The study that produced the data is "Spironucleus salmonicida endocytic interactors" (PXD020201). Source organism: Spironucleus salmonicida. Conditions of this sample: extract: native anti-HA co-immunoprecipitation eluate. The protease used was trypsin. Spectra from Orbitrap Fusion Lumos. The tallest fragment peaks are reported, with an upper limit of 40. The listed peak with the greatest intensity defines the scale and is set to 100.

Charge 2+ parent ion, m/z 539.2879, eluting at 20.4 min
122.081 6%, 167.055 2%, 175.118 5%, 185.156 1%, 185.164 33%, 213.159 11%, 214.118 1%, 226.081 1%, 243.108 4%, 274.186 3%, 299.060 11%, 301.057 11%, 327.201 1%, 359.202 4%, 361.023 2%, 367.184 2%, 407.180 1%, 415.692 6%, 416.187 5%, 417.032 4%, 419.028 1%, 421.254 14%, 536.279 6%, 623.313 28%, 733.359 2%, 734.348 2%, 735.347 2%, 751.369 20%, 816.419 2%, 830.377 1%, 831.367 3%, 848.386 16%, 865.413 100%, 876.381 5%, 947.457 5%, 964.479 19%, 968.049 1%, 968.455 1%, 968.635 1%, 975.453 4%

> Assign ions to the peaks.
y1	175.118
a2	185.164
b2	213.159
int(VN)	214.118
int(NQ)	243.108
y2	274.186
b3	327.201
y6-H2O 2+	367.184
y3	421.254
y4	536.279
y5	623.313
y6-H2O	733.359
y6-NH3	734.348
y6	751.369
y7-NH3	848.386
y7	865.413
y8-NH3	947.457
y8	964.479

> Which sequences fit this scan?
IVNQSDFVR
Reliability: firm

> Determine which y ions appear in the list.
y1, y2, y3, y4, y5, y6, y7 and y8.

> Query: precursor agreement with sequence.
Calculation gives m/z 539.2880, hence an error of -0.2 ppm.

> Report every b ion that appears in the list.
b2 and b3.